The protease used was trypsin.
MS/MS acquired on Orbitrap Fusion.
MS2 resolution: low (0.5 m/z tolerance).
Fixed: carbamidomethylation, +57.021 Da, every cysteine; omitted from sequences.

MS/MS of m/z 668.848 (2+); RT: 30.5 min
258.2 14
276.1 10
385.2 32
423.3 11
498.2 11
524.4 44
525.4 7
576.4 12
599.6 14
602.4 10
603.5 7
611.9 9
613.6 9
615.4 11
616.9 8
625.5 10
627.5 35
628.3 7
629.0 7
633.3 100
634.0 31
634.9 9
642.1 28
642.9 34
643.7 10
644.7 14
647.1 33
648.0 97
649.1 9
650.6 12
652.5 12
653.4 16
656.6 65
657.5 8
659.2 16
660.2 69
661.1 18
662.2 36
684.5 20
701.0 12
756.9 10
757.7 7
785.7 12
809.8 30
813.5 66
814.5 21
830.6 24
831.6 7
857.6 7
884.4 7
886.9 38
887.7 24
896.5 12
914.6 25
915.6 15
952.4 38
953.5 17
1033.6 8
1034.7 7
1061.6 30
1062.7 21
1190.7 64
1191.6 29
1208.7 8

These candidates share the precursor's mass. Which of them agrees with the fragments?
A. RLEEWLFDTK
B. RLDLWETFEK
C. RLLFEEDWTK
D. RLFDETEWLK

Answer: B
How many b and y ions does each candidate match? 2 for A, 12 for B, 2 for C and 2 for D.

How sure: 99%
Annotation:
y2-H2O	258.2
y2	276.1
b3	385.2
y3	423.3
y4	524.4
y5	653.4
precursor-H2O++	660.2
b5	684.5
b6	813.5
b6 isotope	814.5
b7-H2O	896.5
b7	914.6
b7 isotope	915.6
y7	952.4
y7 isotope	953.5
a8	1033.6
b8	1061.6
b8 isotope	1062.7
b9	1190.7
b9 isotope	1191.6